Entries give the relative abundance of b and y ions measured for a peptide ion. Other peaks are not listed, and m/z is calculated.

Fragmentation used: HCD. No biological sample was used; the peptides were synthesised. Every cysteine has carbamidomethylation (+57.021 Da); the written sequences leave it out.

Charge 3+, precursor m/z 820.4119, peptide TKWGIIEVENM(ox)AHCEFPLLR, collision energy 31
(175.12, 432) <y(1)>,
(230.15, 999) <b(2)>,
(288.20, 81) <y(2)>,
(416.23, 527) <b(3)>,
(473.25, 97) <b(4)>,
(498.34, 500) <y(4)>,
(536.27, 132) <y(8)++>,
(586.33, 195) <b(5)>,
(645.41, 291) <y(5)>,
(699.42, 79) <b(6)>,
(702.33, 201) <y(11)++>,
(766.85, 179) <y(12)++>,
(774.45, 207) <y(6)>,
(816.39, 347) <y(13)++>,
(828.46, 67) <b(7)>,
(880.91, 405) <y(14)++>,
(934.48, 562) <y(7)>,
(937.45, 670) <y(15)++>,
(993.99, 197) <y(16)++>,
(1022.50, 686) <y(17)++>,
(1071.54, 530) <y(8)>,
(1115.54, 836) <y(18)++>,
(1142.58, 292) <y(9)>,
(1403.66, 121) <y(11)>

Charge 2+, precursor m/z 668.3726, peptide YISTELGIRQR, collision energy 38
(175.12, 886) <y(1)>,
(277.15, 999) <b(2)>,
(303.18, 418) <y(2)>,
(315.20, 144) <y(5)++>,
(364.19, 221) <b(3)>,
(371.74, 969) <y(6)++>,
(436.26, 123) <y(7)++>,
(459.28, 99) <y(3)>,
(465.23, 17) <b(4)>,
(486.78, 267) <y(8)++>,
(530.30, 838) <y(9)++>,
(572.36, 59) <y(4)>,
(586.84, 575) <y(10)++>,
(594.28, 33) <b(5)>,
(629.38, 323) <y(5)>,
(742.47, 315) <y(6)>,
(871.51, 180) <y(7)>,
(972.56, 205) <y(8)>,
(1033.57, 167) <b(9)>,
(1059.59, 805) <y(9)>,
(1161.63, 92) <b(10)>

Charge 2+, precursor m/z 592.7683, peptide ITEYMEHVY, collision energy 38
(182.08, 171) <y(1)>,
(215.14, 521) <b(2)>,
(281.15, 159) <y(2)>,
(344.18, 45) <b(3)>,
(418.21, 999) <y(3)>,
(547.25, 253) <y(4)>,
(678.29, 299) <y(5)>,
(841.35, 299) <y(6)>,
(970.40, 195) <y(7)>,
(1071.45, 213) <y(8)>

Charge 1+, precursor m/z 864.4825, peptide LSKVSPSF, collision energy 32
(166.09, 54) <y(1)>,
(201.12, 57) <b(2)>,
(253.12, 261) <y(2)>,
(329.22, 400) <b(3)>,
(350.17, 734) <y(3)>,
(428.29, 932) <b(4)>,
(437.20, 598) <y(4)>,
(515.32, 999) <b(5)>,
(664.37, 142) <y(6)>,
(699.40, 60) <b(7)>,
(751.40, 77) <y(7)>

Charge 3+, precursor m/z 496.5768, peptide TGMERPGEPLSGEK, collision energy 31
(147.11, 89) <y(1)>,
(159.08, 159) <b(2)>,
(276.16, 30) <y(2)>,
(288.13, 10) <b(5)++>,
(290.12, 19) <b(3)>,
(315.68, 97) <y(6)++>,
(333.18, 81) <y(3)>,
(336.66, 4) <b(6)++>,
(365.17, 5) <b(7)++>,
(420.21, 158) <y(4)>,
(429.69, 30) <b(8)++>,
(457.23, 16) <y(9)++>,
(478.22, 16) <b(9)++>,
(533.29, 53) <y(5)>,
(535.29, 107) <y(10)++>,
(575.26, 21) <b(5)>,
(599.81, 336) <y(11)++>,
(630.35, 220) <y(6)>,
(665.33, 584) <y(12)++>,
(672.31, 18) <b(6)>,
(693.84, 999) <y(13)++>,
(729.33, 22) <b(7)>,
(816.41, 12) <y(8)>,
(858.38, 79) <b(8)>,
(913.46, 73) <y(9)>,
(1068.51, 5) <b(10)>,
(1155.55, 6) <b(11)>,
(1212.57, 8) <b(12)>

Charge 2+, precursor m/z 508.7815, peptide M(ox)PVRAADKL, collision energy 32
(132.10, 192) <y(1)>,
(245.10, 85) <b(2)>,
(260.20, 360) <y(2)>,
(344.16, 73) <b(3)>,
(375.22, 134) <y(3)>,
(435.26, 130) <y(8)++>,
(443.23, 678) <b(8)++>,
(500.26, 834) <b(4)>,
(571.30, 65) <b(5)>,
(642.34, 249) <b(6)>,
(673.40, 100) <y(6)>,
(757.37, 999) <b(7)>,
(772.47, 131) <y(7)>,
(869.52, 336) <y(8)>,
(885.46, 200) <b(8)>

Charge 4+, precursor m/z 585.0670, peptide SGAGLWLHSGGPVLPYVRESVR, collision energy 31
(145.06, 533) <b(2)>,
(175.12, 80) <y(1)>,
(216.10, 168) <b(3)>,
(273.12, 103) <b(4)>,
(335.85, 39) <y(8)+++>,
(373.55, 31) <y(9)+++>,
(386.20, 44) <b(5)>,
(503.28, 220) <y(8)++>,
(551.63, 401) <y(15)+++>,
(559.82, 74) <y(9)++>,
(589.33, 228) <y(16)+++>,
(609.35, 49) <y(10)++>,
(646.36, 115) <y(5)>,
(651.35, 495) <y(17)+++>,
(686.39, 77) <y(12)++>,
(689.05, 273) <y(18)+++>,
(708.06, 999) <y(19)+++>,
(714.90, 306) <y(13)++>,
(731.74, 655) <y(20)+++>,
(750.74, 457) <y(21)+++>,
(758.42, 595) <y(14)++>,
(826.95, 454) <y(15)++>,
(883.49, 131) <y(16)++>

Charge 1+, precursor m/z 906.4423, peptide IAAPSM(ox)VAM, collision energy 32
(150.06, 23) <y(1)>,
(185.13, 253) <b(2)>,
(221.10, 48) <y(2)>,
(256.17, 197) <b(3)>,
(320.16, 67) <y(3)>,
(353.22, 50) <b(4)>,
(440.25, 49) <b(5)>,
(467.20, 120) <y(4)>,
(554.23, 53) <y(5)>,
(587.29, 826) <b(6)>,
(651.28, 999) <y(6)>,
(686.35, 231) <b(7)>,
(722.32, 364) <y(7)>,
(757.39, 49) <b(8)>

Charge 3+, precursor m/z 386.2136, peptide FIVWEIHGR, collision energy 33
(175.12, 296) <y(1)>,
(185.10, 57) <y(3)++>,
(232.14, 151) <y(2)>,
(241.65, 45) <y(4)++>,
(261.16, 135) <b(2)>,
(306.17, 43) <y(5)++>,
(369.20, 404) <y(3)>,
(399.21, 385) <y(6)++>,
(448.74, 162) <y(7)++>,
(482.28, 509) <y(4)>,
(611.33, 999) <y(5)>,
(797.41, 491) <y(6)>,
(896.47, 43) <y(7)>

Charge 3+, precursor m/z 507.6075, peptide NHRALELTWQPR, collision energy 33
(175.12, 96) <y(1)>,
(204.61, 67) <b(3)++>,
(240.13, 95) <b(4)++>,
(252.11, 99) <b(2)>,
(272.17, 381) <y(2)>,
(293.66, 77) <y(4)++>,
(296.67, 185) <b(5)++>,
(361.19, 663) <b(6)++>,
(400.23, 422) <y(3)>,
(408.21, 43) <b(3)>,
(417.73, 245) <b(7)++>,
(468.26, 111) <b(8)++>,
(479.25, 95) <b(4)>,
(557.31, 24) <y(9)++>,
(561.30, 23) <b(9)++>,
(586.31, 999) <y(4)>,
(592.33, 129) <b(5)>,
(625.33, 12) <b(10)++>,
(635.36, 209) <y(10)++>,
(687.36, 960) <y(5)>,
(703.89, 131) <y(11)++>,
(721.37, 613) <b(6)>,
(800.44, 323) <y(6)>,
(834.46, 168) <b(7)>,
(929.48, 118) <y(7)>,
(935.51, 94) <b(8)>,
(1042.57, 12) <y(8)>,
(1113.61, 12) <y(9)>,
(1121.59, 16) <b(9)>

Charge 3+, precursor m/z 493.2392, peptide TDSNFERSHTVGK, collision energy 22
(147.11, 9) <y(1)>,
(204.13, 22) <y(2)>,
(217.08, 232) <b(2)>,
(303.20, 9) <y(3)>,
(304.11, 9) <b(3)>,
(392.72, 18) <y(7)++>,
(404.25, 22) <y(4)>,
(418.16, 8) <b(4)>,
(457.25, 30) <y(8)++>,
(469.20, 6) <b(8)++>,
(530.78, 52) <y(9)++>,
(537.73, 18) <b(9)++>,
(541.31, 6) <y(5)>,
(587.80, 92) <y(10)++>,
(631.32, 999) <y(11)++>,
(637.79, 5) <b(11)++>,
(666.30, 27) <b(12)++>,
(688.83, 336) <y(12)++>

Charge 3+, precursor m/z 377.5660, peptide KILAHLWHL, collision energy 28
(132.10, 756) <y(1)>,
(242.19, 25) <b(2)>,
(269.16, 999) <y(2)>,
(282.19, 93) <b(5)++>,
(284.67, 44) <y(4)++>,
(353.20, 851) <y(5)++>,
(355.27, 30) <b(3)>,
(388.71, 662) <y(6)++>,
(426.31, 166) <b(4)>,
(431.77, 16) <b(7)++>,
(445.26, 966) <y(7)++>,
(455.24, 687) <y(3)>,
(500.30, 56) <b(8)++>,
(501.80, 706) <y(8)++>,
(563.37, 147) <b(5)>,
(568.32, 546) <y(4)>,
(676.45, 45) <b(6)>,
(705.38, 289) <y(5)>,
(776.42, 573) <y(6)>,
(862.53, 57) <b(7)>,
(889.50, 138) <y(7)>

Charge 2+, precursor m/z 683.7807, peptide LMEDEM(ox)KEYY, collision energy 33
(182.08, 999) <y(1)>,
(245.13, 965) <b(2)>,
(345.14, 534) <y(2)>,
(374.17, 132) <b(3)>,
(447.19, 47) <b(7)++>,
(474.19, 47) <y(3)>,
(489.20, 91) <b(4)>,
(511.71, 87) <b(8)++>,
(602.28, 570) <y(4)>,
(618.24, 125) <b(5)>,
(749.32, 245) <y(5)>,
(765.28, 99) <b(6)>,
(878.36, 258) <y(6)>,
(893.37, 174) <b(7)>,
(993.39, 362) <y(7)>,
(1022.42, 565) <b(8)>,
(1122.43, 469) <y(8)>,
(1185.48, 93) <b(9)>